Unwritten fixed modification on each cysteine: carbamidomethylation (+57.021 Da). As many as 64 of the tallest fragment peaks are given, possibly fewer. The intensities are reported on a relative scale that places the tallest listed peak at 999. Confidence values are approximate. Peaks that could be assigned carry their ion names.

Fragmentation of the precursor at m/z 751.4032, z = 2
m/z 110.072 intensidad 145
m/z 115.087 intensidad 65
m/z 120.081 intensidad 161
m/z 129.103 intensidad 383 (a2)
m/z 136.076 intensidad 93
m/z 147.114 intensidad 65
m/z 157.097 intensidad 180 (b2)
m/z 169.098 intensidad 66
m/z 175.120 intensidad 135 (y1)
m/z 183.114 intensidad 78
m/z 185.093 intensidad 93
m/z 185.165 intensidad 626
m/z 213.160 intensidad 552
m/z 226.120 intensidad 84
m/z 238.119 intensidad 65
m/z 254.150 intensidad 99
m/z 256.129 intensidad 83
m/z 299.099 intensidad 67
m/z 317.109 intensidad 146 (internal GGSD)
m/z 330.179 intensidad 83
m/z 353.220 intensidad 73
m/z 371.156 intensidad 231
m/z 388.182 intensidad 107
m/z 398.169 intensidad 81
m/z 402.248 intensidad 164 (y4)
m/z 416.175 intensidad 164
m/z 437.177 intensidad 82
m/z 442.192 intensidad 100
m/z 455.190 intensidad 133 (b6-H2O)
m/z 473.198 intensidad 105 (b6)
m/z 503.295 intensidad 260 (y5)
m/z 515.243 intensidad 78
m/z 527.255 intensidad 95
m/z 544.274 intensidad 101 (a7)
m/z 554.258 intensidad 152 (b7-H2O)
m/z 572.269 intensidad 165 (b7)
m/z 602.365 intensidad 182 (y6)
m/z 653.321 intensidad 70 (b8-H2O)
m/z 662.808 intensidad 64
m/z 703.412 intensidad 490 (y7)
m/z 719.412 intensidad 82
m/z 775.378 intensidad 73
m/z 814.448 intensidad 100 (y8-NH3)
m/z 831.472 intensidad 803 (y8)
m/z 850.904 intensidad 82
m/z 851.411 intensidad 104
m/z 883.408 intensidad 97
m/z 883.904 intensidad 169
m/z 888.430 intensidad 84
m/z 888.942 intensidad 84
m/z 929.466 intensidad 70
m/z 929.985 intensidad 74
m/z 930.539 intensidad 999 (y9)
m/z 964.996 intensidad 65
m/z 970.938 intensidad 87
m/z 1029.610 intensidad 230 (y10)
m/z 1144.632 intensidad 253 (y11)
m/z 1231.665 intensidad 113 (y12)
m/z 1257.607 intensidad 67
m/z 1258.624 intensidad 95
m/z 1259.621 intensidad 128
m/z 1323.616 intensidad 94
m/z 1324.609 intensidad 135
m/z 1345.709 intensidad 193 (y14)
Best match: GVGGSDVVQTVTGGLR
Reliability: 99%
Modified residues: none
Elemental formula: C62H108N20O23
Precursor error: +1.5 ppm
Cleavages seen: 11 of 15
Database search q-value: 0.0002
From protein: EH domain containing 4 (EHD4, F1NV47)
Location: 15-30
Protein's organism: Gallus gallus
Observed mass: 1500.792 Da
Order not shown by the fragments: G1-V2, G13-L15

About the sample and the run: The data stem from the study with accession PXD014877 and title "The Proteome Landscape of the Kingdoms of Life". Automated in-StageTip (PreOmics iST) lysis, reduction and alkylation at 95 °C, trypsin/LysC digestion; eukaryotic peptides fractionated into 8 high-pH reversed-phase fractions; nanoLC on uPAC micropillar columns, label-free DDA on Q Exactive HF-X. The sample: organism: Gallus gallus; fraction: high-pH fraction 7. The proteins underwent trypsin digestion. MS2 fragmentation method: HCD.